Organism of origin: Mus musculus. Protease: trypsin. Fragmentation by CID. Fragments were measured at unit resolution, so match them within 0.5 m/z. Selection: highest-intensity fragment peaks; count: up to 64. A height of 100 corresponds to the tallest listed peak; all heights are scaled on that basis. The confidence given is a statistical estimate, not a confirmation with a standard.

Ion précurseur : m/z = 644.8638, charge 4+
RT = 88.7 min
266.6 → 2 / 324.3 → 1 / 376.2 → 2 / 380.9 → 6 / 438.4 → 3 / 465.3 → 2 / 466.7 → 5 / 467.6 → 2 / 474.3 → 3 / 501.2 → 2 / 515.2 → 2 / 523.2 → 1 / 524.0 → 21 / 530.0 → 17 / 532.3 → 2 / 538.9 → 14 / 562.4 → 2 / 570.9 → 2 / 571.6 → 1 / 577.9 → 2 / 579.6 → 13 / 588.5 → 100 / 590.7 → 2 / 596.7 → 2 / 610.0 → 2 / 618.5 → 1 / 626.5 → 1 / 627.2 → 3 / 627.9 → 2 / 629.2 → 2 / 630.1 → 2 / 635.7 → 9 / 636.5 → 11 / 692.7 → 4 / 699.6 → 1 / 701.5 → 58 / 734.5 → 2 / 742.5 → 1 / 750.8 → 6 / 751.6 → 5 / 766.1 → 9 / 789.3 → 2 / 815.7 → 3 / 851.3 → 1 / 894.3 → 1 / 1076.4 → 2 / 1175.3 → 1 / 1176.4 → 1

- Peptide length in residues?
  19 residues.

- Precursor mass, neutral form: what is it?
  2575.426 Da [(m/z − 1.00728) × 4].

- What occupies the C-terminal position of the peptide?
  Lysine, symbol K.

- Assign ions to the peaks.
  y(1)+ = 376.2; y(4)++ = 380.9; y(5)++ = 438.4; y(6)++ = 466.7; y(7)++ = 524.0; y(11)++ = 750.8; y(12)++ = 815.7; y(13)+++ = 577.9; b(5)+ = 789.3; b(7)++ = 474.3; b(8)+ = 1076.4; b(8)++ = 538.9; b(9)++ = 588.5; b(12)++ = 766.1; y(2)-NH3+ = 515.2; b(10)-H2O++ or y(9)-H2O++ = 635.7; b(11)++ or y(10)++ = 701.5

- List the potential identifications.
  1. (tmt)-IVEAFGTEVLLENGDIDRK(tmt) (secure)

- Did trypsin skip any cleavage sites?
  The chain stayed uncut after R18, which makes 1.

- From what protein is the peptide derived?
  Dephospho-CoA kinase domain-containing protein (Dcakd, Q8BHC4), residues 49 to 67.